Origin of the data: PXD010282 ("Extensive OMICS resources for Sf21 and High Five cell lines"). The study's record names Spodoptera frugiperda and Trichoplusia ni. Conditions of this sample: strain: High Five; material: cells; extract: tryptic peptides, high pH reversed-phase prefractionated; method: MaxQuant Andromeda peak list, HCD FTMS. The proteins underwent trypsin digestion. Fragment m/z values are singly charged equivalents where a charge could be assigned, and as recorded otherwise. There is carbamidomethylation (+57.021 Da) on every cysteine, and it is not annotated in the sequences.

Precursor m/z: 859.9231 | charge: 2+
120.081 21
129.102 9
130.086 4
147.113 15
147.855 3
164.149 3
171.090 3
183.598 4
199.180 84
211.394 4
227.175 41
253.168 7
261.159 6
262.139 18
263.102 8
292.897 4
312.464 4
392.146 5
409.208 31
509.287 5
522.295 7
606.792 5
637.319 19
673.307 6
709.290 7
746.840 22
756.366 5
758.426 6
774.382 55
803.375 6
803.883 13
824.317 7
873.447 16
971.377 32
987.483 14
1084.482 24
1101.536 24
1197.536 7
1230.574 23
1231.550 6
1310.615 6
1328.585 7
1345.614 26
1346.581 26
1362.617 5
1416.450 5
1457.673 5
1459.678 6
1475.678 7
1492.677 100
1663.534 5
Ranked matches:
1) IIFDENNVHDIFDK - likely
2) LIFDENNVHDIFDK - long shot
Mass alone cannot separate the I and L versions.
Observed mass: 1717.832 Da
Ions assigned (top candidate):
y12	1492.677
a2	199.180
y6	774.382
b2	227.175
y3	409.208
y11	1345.614
y9	1101.536
y10	1230.574
y12++	746.840
imm. F	120.081
y5	637.319
y2	262.139
y7	873.447
y1	147.113
y8	987.483
y1-H2O	129.102
internal-FD	263.102
y11-NH3	1328.585
b10	1197.536
y4	522.295
y13++	803.375
y11++	673.307
b11	1310.615
internal-IF	261.159
y6-H2O	756.366
y10-H2O++	606.792
internal-FDE	392.146
y1-NH3	130.086